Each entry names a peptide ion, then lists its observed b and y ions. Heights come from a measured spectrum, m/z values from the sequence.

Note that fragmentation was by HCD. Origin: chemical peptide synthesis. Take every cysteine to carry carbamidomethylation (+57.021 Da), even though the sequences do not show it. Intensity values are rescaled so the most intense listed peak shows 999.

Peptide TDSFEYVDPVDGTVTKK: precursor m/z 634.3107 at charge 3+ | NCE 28
147.113 Th / 70 = y1
217.082 Th / 919 = b2
275.208 Th / 50 = y2
304.114 Th / 260 = b3
317.200 Th / 30 = y6^2
374.714 Th / 40 = y7^2
376.255 Th / 110 = y3
451.182 Th / 40 = b4
472.774 Th / 949 = y9^2
475.324 Th / 50 = y4
530.288 Th / 340 = y10^2
576.372 Th / 30 = y5
579.822 Th / 200 = y11^2
580.225 Th / 130 = b5
633.393 Th / 390 = y6
661.354 Th / 559 = y12^2
725.875 Th / 569 = y13^2
743.288 Th / 120 = b6
748.420 Th / 689 = y7
799.409 Th / 290 = y14^2
842.357 Th / 40 = b7
842.925 Th / 759 = y15^2
847.488 Th / 140 = y8
900.439 Th / 140 = y16^2
944.541 Th / 999 = y9
957.384 Th / 110 = b8
1059.568 Th / 589 = y10
1158.636 Th / 220 = y11
1321.700 Th / 80 = y12
1450.742 Th / 30 = y13

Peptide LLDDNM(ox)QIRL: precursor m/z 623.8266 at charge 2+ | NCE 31
132.102 Th / 40 = y1
227.175 Th / 260 = b2
288.203 Th / 360 = y2
342.202 Th / 50 = b3
401.287 Th / 130 = y3
529.346 Th / 140 = y4
567.285 Th / 80 = y9^2
676.381 Th / 100 = y5
790.424 Th / 170 = y6
905.451 Th / 250 = y7
1020.478 Th / 999 = y8
1133.562 Th / 150 = y9

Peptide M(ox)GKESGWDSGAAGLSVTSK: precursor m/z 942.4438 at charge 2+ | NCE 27
147.113 Th / 90 = y1
205.064 Th / 170 = b2
234.145 Th / 360 = y2
333.159 Th / 320 = b3
335.193 Th / 789 = y3
434.261 Th / 220 = y4
462.202 Th / 390 = b4
521.293 Th / 779 = y5
549.234 Th / 240 = b5
597.248 Th / 170 = b12^2
625.759 Th / 190 = b13^2
691.398 Th / 500 = y7
762.436 Th / 350 = y8
792.334 Th / 250 = b7
840.415 Th / 749 = y17^2
890.494 Th / 290 = y10
907.361 Th / 470 = b8
977.526 Th / 869 = y11
1092.553 Th / 819 = y12
1193.489 Th / 330 = b12
1278.632 Th / 440 = y13
1335.654 Th / 619 = y14
1363.595 Th / 190 = b14
1422.686 Th / 999 = y15
1549.695 Th / 180 = b16
1551.729 Th / 679 = y16
1650.743 Th / 200 = b17

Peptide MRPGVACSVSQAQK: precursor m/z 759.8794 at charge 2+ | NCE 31
147.113 Th / 767 = y1
275.171 Th / 404 = y2
288.149 Th / 919 = b2
346.208 Th / 737 = y3
430.199 Th / 192 = b8^2
474.267 Th / 151 = y4
479.733 Th / 212 = b9^2
523.250 Th / 182 = b10^2
541.292 Th / 232 = b5
561.299 Th / 404 = y5
587.279 Th / 242 = b11^2
612.329 Th / 232 = b6
616.309 Th / 272 = y12^2
622.797 Th / 394 = b12^2
686.827 Th / 101 = b13^2
694.359 Th / 111 = y13^2
772.359 Th / 252 = b7
859.391 Th / 313 = b8
907.430 Th / 121 = y8
958.460 Th / 848 = b9
978.467 Th / 91 = y9
1045.492 Th / 535 = b10
1173.550 Th / 596 = b11
1231.610 Th / 676 = y12
1244.587 Th / 999 = b12
1372.646 Th / 424 = b13

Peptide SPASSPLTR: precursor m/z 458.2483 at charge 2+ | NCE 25
175.119 Th / 50 = y1
185.092 Th / 440 = b2
243.655 Th / 30 = y4^2
256.129 Th / 320 = b3
276.167 Th / 20 = y2
287.171 Th / 30 = y5^2
343.161 Th / 130 = b4
366.206 Th / 10 = y7^2
389.251 Th / 20 = y3
414.732 Th / 999 = y8^2
430.193 Th / 60 = b5
486.303 Th / 430 = y4
573.336 Th / 390 = y5
660.367 Th / 759 = y6
731.405 Th / 779 = y7
828.457 Th / 20 = y8

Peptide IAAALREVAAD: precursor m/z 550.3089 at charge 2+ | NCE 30
134.045 Th / 280 = y1
185.128 Th / 639 = b2
205.082 Th / 400 = y2
256.166 Th / 210 = b3
276.119 Th / 120 = y3
327.203 Th / 90 = b4
363.219 Th / 60 = b7^2
412.753 Th / 140 = b8^2
448.272 Th / 80 = b9^2
596.388 Th / 40 = b6
660.331 Th / 120 = y6
725.430 Th / 100 = b7
773.415 Th / 200 = y7
824.499 Th / 310 = b8
844.452 Th / 230 = y8
895.536 Th / 490 = b9
915.489 Th / 999 = y9
966.573 Th / 70 = b10
986.527 Th / 460 = y10

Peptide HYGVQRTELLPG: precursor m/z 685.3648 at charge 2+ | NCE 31
173.092 Th / 999 = y2
286.176 Th / 90 = y3
301.130 Th / 440 = b2
358.151 Th / 20 = b3
421.717 Th / 20 = b7^2
457.219 Th / 40 = b4
486.238 Th / 270 = b8^2
542.780 Th / 739 = b9^2
599.322 Th / 969 = b10^2
647.849 Th / 30 = b11^2
785.452 Th / 20 = y7
913.510 Th / 50 = y8
971.469 Th / 80 = b8
1012.579 Th / 30 = y9
1069.600 Th / 430 = y10
1084.553 Th / 170 = b9
1197.637 Th / 490 = b10
1232.663 Th / 220 = y11

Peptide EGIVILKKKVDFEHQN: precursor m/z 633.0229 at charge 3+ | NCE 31
133.061 Th / 338 = y1
187.071 Th / 529 = b2
261.119 Th / 367 = y2
300.155 Th / 602 = b3
398.178 Th / 279 = y3
399.224 Th / 250 = b4
505.342 Th / 103 = b9^2
508.743 Th / 118 = y8^2
512.308 Th / 73 = b5
527.221 Th / 73 = y4
554.876 Th / 73 = b10^2
572.791 Th / 147 = y9^2
612.390 Th / 73 = b11^2
625.392 Th / 29 = b6
636.838 Th / 338 = y10^2
674.289 Th / 235 = y5
693.380 Th / 661 = y11^2
749.922 Th / 925 = y12^2
789.316 Th / 353 = y6
799.457 Th / 999 = y13^2
818.975 Th / 382 = b14^2
855.999 Th / 103 = y14^2
881.582 Th / 29 = b8
883.004 Th / 73 = b15^2
884.509 Th / 132 = y15^2
888.385 Th / 235 = y7
1016.480 Th / 162 = y8
1144.575 Th / 88 = y9
1272.670 Th / 44 = y10